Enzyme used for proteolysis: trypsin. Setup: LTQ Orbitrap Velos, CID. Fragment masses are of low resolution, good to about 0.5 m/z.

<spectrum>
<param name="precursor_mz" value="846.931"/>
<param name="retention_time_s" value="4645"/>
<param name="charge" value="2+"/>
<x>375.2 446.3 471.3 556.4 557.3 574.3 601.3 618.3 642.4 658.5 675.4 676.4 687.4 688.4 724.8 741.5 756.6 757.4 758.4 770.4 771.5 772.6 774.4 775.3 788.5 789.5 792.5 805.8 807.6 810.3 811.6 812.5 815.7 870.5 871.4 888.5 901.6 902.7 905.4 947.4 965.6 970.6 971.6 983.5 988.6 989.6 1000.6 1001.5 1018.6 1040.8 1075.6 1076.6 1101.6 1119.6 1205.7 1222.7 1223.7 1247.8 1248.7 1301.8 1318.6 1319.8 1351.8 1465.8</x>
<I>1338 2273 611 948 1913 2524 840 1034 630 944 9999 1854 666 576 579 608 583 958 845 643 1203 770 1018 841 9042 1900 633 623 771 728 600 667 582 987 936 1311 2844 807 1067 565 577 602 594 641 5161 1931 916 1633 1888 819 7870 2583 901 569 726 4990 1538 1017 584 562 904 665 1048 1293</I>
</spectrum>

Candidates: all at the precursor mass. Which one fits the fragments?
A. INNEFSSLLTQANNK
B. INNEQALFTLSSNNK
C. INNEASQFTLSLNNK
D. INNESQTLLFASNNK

A. b and y ions matched: 19 for A, 7 for B, 11 for C and 7 for D.

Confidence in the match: very strong, 99%
Fragment matches:
y_6+ 675.4
y_7+ 788.5
y_10+ 1075.6
y_9+ 988.6
y_11+ 1222.7
y_8+ 901.6
y_10+ 13C 1076.6
y_5+ 574.3
y_4+ 446.3
y_9+ 13C 989.6
y_5-NH3+ 557.3
y_7+ 13C 789.5
b_9+ 1018.6
b_9-NH3+ 1001.5
y_11+ 13C 1223.7
y_3+ 375.2
b_8-NH3+ 888.5
y_13+ 1465.8
y_7-NH3+ 771.5
b_8+ 905.4
y_12+ 1351.8
b_5+ 618.3
b_7-H2O+ 774.4
b_11+ 1247.8
y_5-H2O+ 556.4
y_6-NH3+ 658.5
b_9-H2O+ 1000.6
b_12+ 1318.6
b_10-H2O+ 1101.6
b_5-NH3+ 601.3
y_8+ 13C 902.7
y_7-NH3+ 13C 772.6
y_11-NH3+ 1205.7
b_6-H2O+ 687.4
b_12+ 13C 1319.8
y_7-H2O+ 770.4
b_7+ 792.5
b_4+ 471.3
y_9-H2O+ 970.6
b_11+ 13C 1248.7
b_10+ 1119.6
b_12-NH3+ 1301.8